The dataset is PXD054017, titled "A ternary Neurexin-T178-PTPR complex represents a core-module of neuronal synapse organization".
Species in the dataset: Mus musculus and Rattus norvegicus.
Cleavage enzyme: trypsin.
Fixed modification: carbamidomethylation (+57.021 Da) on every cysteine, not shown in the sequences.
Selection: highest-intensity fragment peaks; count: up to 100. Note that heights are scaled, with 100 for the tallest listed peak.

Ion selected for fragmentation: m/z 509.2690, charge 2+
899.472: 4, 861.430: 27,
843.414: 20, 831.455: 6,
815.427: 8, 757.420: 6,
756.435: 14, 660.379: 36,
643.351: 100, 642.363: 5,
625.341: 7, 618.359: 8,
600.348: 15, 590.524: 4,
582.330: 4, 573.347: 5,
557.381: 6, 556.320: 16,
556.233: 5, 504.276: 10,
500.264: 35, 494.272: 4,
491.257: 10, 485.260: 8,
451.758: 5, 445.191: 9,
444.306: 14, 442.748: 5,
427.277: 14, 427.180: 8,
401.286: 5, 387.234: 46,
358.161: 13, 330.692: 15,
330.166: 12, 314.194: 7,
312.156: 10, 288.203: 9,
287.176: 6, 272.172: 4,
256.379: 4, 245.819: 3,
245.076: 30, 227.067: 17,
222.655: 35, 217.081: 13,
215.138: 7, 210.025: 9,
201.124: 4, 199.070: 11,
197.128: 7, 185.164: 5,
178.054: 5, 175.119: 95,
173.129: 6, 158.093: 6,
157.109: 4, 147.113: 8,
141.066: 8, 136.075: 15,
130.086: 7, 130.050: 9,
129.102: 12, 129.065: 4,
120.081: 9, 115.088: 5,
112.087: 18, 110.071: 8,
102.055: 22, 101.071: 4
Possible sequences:
  (fo)-SEISELRR (90%)
Mods: formylation on the N-terminus
Monoisotopic mass: 1016.5251 Da
Explained intensity: 65%
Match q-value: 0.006
Measured neutral mass: 1016.523 Da
Annotated peaks:
102.055 → imm E
112.087 → imm R-NH3
157.109 → y1-H2O
158.093 → y1-NH3
173.129 → IS-CO internal
175.119 → y1
201.124 → IS internal
217.081 → a2
227.067 → b2-H2O
245.076 → b2
287.176 → y4²⁺
314.194 → y2-NH3
330.166 → a3
330.692 → y5²⁺
358.161 → b3
387.234 → y6²⁺
427.180 → b4-H2O
427.277 → y3-NH3
442.748 → y7-H2O²⁺
444.306 → y3
445.191 → b4
451.758 → y7²⁺
500.264 → p-H2O²⁺
556.320 → y4-NH3
573.347 → y4
642.363 → y5-H2O
643.351 → y5-NH3
660.379 → y5
756.435 → y6-NH3
815.427 → a7
843.414 → b7